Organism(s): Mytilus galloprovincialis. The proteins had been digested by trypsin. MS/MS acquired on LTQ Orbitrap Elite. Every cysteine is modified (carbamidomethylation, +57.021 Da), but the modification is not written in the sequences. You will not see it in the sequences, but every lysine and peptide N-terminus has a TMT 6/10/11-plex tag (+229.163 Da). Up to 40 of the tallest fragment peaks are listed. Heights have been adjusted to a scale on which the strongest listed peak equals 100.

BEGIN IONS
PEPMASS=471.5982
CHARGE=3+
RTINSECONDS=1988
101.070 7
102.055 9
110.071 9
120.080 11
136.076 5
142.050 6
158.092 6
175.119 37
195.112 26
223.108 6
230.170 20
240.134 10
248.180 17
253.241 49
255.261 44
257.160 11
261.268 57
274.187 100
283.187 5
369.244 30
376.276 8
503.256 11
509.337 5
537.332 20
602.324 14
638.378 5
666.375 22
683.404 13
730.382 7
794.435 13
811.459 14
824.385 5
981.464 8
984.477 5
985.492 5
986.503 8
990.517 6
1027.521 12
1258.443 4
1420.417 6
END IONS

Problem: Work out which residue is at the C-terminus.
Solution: Arginine [R].

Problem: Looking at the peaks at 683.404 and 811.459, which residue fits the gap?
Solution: The residue mass of glutamine (Q) is 128.059, which matches the gap of 128.055.

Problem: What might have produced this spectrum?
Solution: RPAEQVNDVR (prob. 99%)

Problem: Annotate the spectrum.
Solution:
- y1, 175.119
- y2, 274.187
- y3^2, 195.112
- y4, 503.256
- y5, 602.324
- y6, 730.382
- y9, 1027.521
- b4, 683.404
- b5, 811.459
- y1-17, 158.092
- y2-17, 257.160
- b3-17, 537.332
- b4-17, 666.375
- b5-17, 794.435
- Imm-Q, 101.070
- Imm-E, 102.055
- intact tag, 230.170

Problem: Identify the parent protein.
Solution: Uncharacterized protein (MGAL_10B004626, A0A8B6GVW2), residues 135 to 144.

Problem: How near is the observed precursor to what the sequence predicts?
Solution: The m/z calculates to 471.5984, so the error is -0.5 ppm.